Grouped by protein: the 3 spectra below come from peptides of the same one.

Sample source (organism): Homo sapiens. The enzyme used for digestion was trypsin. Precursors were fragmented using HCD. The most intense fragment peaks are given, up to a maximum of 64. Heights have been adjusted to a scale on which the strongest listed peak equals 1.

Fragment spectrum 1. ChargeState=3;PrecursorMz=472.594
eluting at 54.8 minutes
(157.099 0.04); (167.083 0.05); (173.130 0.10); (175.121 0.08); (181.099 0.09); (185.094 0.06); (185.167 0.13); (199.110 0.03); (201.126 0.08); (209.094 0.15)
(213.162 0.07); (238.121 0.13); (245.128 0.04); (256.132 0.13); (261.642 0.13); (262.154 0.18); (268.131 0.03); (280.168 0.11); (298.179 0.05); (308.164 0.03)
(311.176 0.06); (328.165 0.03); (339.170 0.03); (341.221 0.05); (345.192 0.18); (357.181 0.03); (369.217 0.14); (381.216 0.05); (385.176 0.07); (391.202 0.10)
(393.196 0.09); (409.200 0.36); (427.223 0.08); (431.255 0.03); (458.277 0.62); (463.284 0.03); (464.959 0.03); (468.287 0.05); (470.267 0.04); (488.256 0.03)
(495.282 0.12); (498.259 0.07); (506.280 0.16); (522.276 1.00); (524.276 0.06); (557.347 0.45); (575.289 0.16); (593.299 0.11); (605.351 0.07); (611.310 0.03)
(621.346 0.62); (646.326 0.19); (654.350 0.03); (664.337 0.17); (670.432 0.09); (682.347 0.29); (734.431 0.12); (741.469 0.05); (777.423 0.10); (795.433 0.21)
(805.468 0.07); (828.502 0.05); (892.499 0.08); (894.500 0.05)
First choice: EPVTPSALVLM[Oxidation]SR - secure, 99%
Peaks accounted for: internal-PS-CO (157.099), internal-PS-H2O (167.083), internal-VT-CO (173.130), y1 (175.121), internal-PS (185.094), internal-LV-CO (185.167), a2 (199.110), internal-VT (201.126), b2-H2O (209.094), internal-LV (213.162), internal-PSA-H2O (238.121), y2-NH3 (245.128), internal-PSA (256.132), y4++ (261.642), y2 (262.154), a3 (298.179), b3-H2O (308.164), y5++ (311.176), y3-CH4SO (345.192), internal-TPSA (357.181), internal-PSAL (369.217), b4 (427.223), y4-CH4SO (458.277), y9-CH4SO++ (463.284), internal-PSALV (468.287), y9++ (495.282), y4 (522.276), b5 (524.276), y5-CH4SO (557.347), b6-H2O (593.299), b6 (611.310), y5 (621.346), a7 (654.350), b7-H2O (664.337), y6-CH4SO (670.432), b7 (682.347), y6 (734.431), y7-CH4SO (741.469), b8-H2O (777.423), b8 (795.433), y7 (805.468), y8-CH4SO (828.502), y8 (892.499), b9 (894.500)

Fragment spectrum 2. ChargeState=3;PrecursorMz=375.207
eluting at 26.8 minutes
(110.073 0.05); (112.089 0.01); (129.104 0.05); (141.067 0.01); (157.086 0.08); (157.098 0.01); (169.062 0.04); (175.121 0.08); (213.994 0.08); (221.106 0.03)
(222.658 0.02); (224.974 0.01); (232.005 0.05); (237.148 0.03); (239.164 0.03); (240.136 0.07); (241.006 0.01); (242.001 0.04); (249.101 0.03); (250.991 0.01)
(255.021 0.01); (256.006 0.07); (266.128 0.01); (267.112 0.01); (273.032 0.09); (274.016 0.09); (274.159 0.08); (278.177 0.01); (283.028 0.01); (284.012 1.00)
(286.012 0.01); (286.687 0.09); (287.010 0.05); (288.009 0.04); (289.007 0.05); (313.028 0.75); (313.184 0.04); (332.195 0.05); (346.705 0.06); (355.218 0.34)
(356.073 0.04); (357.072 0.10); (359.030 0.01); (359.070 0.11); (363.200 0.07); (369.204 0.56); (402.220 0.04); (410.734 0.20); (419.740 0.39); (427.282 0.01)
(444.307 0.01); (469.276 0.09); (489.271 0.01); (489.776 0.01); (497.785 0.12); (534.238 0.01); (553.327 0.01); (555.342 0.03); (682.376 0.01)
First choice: EGVEHQLRR - secure, 99%
Peaks accounted for: imm. H (110.073), imm. R-NH3 (112.089), b2-H2O (169.062), y1 (175.121), y3++ (222.658), y4-NH3++ (278.177), y4++ (286.687), y7+++ (313.184), y8+++ (332.195), y5-NH3++ (346.705), y5++ (355.218), parent-H2O+++ (369.204), y6-H2O++ (410.734), y6++ (419.740), y3-NH3 (427.282), y3 (444.307), y7++ (469.276), y8-NH3++ (489.271), y8-NH3++ isotope (489.776), y8++ (497.785), b5-H2O (534.238), y4-NH3 (555.342)

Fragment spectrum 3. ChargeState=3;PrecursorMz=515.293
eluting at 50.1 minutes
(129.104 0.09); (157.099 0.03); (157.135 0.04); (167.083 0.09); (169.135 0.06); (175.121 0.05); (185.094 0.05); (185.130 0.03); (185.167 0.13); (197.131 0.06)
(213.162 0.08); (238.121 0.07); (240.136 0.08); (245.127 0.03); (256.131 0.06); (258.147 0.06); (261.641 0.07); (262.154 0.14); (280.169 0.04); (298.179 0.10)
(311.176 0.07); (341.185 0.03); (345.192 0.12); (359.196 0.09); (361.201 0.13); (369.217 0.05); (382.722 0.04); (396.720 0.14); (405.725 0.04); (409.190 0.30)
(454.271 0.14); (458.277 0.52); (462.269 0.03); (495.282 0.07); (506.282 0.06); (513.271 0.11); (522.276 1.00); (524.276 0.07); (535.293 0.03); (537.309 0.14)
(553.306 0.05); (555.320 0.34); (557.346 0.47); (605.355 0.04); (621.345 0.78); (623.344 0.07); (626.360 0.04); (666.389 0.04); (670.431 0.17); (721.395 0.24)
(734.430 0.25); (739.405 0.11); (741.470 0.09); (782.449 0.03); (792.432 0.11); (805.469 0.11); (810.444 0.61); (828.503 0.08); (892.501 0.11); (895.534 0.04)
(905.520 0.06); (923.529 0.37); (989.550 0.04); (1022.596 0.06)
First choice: KEPVTPSALVLM[Oxidation]SR - secure, 99%
Peaks accounted for: internal-PS-CO (157.099), internal-AL-CO (157.135), internal-PS-H2O (167.083), internal-PV-CO (169.135), y1 (175.121), internal-PS (185.094), internal-AL (185.130), internal-LV-CO (185.167), internal-PV (197.131), internal-LV (213.162), internal-PSA-H2O (238.121), b2-H2O (240.136), y2-NH3 (245.127), internal-PSA (256.131), b2 (258.147), y4++ (261.641), y2 (262.154), internal-PVT-H2O (280.169), internal-PVT (298.179), y5++ (311.176), y3-CH4SO (345.192), b7-H2O++ (361.201), internal-PSAL (369.217), b8-H2O++ (396.720), b8++ (405.725), y3 (409.190), b4 (454.271), y4-CH4SO (458.277), b9++ (462.269), y9++ (495.282), y4 (522.276), b5-H2O (537.309), internal-PVTPSA (553.306), b5 (555.320), y5-CH4SO (557.346), y5 (621.345), y6-CH4SO (670.431), b7-H2O (721.395), y6 (734.430), b7 (739.405), y7-CH4SO (741.470), a8 (782.449), b8-H2O (792.432), y7 (805.469), b8 (810.444), y8-CH4SO (828.503), y8 (892.501), a9 (895.534), b9-H2O (905.520), b9 (923.529), y9 (989.550), b10 (1022.596)

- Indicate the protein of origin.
  Aurora kinase B (AURKB, Q96GD4).

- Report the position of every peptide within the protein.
  KEPVTPSALVLMSR (31-44), EPVTPSALVLMSR (32-44), EGVEHQLRR (116-124).

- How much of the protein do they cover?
  Coverage 7% (23/344 residues).